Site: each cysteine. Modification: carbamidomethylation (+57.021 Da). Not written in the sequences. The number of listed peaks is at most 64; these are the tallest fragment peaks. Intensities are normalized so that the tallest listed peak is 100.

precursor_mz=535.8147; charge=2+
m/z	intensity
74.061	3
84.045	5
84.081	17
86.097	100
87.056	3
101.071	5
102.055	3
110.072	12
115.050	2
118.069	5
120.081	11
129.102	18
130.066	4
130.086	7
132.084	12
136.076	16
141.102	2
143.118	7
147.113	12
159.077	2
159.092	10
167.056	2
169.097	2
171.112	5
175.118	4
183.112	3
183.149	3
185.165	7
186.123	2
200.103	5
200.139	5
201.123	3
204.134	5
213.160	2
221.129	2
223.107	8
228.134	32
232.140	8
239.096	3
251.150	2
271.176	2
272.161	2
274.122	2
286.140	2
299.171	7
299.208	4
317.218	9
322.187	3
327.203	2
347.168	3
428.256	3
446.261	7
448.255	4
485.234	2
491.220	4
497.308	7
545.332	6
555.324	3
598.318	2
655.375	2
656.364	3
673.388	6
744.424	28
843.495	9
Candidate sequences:
  GGLVAQVEGLK (firm, 98%)
Precursor error: +1.6 ppm
Identified fragments:
| m/z | ion |
|---|---|
| 84.045 | Imm-E-H2O |
| 84.081 | Imm-K-NH3 |
| 86.097 | Imm-L/I |
| 87.056 | a2 |
| 101.071 | Imm-Q |
| 102.055 | Imm-E |
| 115.050 | b2 |
| 129.102 | y1-H2O |
| 130.086 | y1-NH3 |
| 143.118 | internal-GL-CO |
| 147.113 | y1 |
| 171.112 | internal-GL |
| 185.165 | internal-LV-CO |
| 200.103 | internal-AQ |
| 200.139 | a3 |
| 213.160 | internal-LV |
| 228.134 | b3 |
| 286.140 | internal-VEG |
| 299.171 | internal-VAQ |
| 299.208 | y3-H2O |
| 317.218 | y3 |
| 327.203 | b4 |
| 446.261 | y4 |
| 545.332 | y5 |
| 655.375 | y6-H2O |
| 656.364 | y6-NH3 |
| 673.388 | y6 |
| 744.424 | y7 |
| 843.495 | y8 |

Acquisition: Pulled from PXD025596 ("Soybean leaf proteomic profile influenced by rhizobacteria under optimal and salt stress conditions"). Derived from Glycine max. Recorded for this sample: material: leaf; setting: growth chamber, vermiculite; time: 28 days after planting. The digestion used trypsin. Measured on Q Exactive HF.